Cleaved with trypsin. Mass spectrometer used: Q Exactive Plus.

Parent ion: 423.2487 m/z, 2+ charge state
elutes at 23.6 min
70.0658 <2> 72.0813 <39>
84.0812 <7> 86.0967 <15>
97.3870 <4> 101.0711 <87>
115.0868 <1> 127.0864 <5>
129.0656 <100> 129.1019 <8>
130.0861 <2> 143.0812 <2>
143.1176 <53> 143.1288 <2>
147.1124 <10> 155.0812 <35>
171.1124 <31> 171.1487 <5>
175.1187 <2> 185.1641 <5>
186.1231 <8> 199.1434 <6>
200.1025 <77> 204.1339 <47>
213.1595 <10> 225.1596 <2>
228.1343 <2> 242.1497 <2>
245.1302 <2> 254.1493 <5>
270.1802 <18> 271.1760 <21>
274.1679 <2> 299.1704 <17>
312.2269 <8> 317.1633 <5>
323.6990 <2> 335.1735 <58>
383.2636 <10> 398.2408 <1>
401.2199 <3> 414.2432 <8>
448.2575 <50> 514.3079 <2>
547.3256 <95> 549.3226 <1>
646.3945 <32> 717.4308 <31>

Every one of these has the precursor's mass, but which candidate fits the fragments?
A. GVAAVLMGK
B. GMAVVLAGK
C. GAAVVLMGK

Candidate C: GAAVVLMGK. b and y ion matches: 9 for A, 2 for B and 13 for C.

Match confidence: firm, 99%
Labelled peaks:
72.0813  Imm-V
84.0812  Imm-K-17
86.0967  Imm-L/I
101.0711  a2
115.0868  int. AA-28
129.0656  b2
129.1019  y1-18
130.0861  y1-17
143.0812  int. AA
143.1176  int. AV-28
147.1124  y1
171.1124  int. AV
171.1487  int. VV-28
185.1641  int. VL-28
186.1231  y2-18
199.1434  int. VV
200.1025  b3
204.1339  y2
213.1595  int. VL
242.1497  int. AAV
245.1302  int. LM
270.1802  int. AVV
271.1760  a4
274.1679  y5^2
299.1704  b4
312.2269  int. VVL
317.1633  y3-18
323.6990  y6^2
335.1735  y3
383.2636  int. AVVL
398.2408  b5
401.2199  int. VLMG
414.2432  prec-18^2
448.2575  y4
547.3256  y5
646.3945  y6
717.4308  y7